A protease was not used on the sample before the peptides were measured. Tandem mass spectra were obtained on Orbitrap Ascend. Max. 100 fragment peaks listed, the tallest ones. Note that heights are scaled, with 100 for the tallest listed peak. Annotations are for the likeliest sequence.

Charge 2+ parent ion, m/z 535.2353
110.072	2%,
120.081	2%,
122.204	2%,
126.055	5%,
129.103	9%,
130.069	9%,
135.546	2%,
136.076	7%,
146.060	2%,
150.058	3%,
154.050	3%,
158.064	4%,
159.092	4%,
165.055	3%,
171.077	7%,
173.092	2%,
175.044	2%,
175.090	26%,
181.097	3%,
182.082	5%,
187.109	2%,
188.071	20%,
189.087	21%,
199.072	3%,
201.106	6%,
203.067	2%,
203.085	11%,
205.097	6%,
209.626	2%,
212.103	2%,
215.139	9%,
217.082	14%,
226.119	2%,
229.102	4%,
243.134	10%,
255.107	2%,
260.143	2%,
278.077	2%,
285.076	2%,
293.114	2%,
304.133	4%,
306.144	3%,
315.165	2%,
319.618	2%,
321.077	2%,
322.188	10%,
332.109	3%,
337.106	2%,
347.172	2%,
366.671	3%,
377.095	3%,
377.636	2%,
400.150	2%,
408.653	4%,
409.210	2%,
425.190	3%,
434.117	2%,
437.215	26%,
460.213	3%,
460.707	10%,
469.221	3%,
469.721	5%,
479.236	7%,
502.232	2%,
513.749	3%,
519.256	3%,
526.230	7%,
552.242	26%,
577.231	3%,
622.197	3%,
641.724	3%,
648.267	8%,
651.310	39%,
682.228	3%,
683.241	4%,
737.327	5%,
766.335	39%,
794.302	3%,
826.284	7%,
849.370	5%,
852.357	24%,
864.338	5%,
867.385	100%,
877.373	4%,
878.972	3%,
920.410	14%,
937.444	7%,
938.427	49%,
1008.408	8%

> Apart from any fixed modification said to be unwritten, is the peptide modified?
None.

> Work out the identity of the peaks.
120.081 immonium F, 173.092 internal AT, 175.090 a2+, 189.087 internal TD-CO, 199.072 internal TD-H2O, 203.085 b2+, 217.082 internal TD, 304.133 b3+, 322.188 y2+, 425.190 y7-H2O++, 437.215 y3+, 460.707 y8-H2O++, 526.230 parent-H2O++, 552.242 y4+, 651.310 y5+, 766.335 y6+, 849.370 y7-H2O+, 867.385 y7+, 920.410 y8-H2O+, 938.427 y8+

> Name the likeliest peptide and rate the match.
MATDVDDRF
Confidence in the match: confident

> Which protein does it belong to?
Aspartyl/asparaginyl beta-hydroxylase (ASPH, Q12797), residues 188 to 196.